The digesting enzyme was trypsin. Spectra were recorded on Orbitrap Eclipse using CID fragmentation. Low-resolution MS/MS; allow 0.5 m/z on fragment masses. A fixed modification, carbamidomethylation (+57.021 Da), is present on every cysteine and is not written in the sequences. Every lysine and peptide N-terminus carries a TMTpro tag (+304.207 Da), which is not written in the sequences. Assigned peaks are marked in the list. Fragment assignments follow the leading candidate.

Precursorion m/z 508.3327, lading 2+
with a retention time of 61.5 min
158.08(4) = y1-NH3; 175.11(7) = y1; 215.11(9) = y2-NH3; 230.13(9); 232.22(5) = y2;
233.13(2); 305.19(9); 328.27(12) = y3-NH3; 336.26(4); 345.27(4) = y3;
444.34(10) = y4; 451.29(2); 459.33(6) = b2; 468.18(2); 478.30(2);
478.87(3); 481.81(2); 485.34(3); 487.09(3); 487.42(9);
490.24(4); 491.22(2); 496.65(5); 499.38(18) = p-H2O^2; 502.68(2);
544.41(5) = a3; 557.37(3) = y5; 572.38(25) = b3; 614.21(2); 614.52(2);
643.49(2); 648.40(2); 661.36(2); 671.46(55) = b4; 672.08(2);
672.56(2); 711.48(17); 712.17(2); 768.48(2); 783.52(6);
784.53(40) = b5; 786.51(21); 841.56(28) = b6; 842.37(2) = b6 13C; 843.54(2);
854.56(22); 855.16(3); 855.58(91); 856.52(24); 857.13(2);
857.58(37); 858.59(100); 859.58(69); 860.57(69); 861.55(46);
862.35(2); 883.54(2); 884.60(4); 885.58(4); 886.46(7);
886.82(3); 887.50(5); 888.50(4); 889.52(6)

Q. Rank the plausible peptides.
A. PGIVIGR (confidence 99%)

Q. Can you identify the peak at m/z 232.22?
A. m/z 232.22 = y2; the last 2 residues (GR), charge 1+.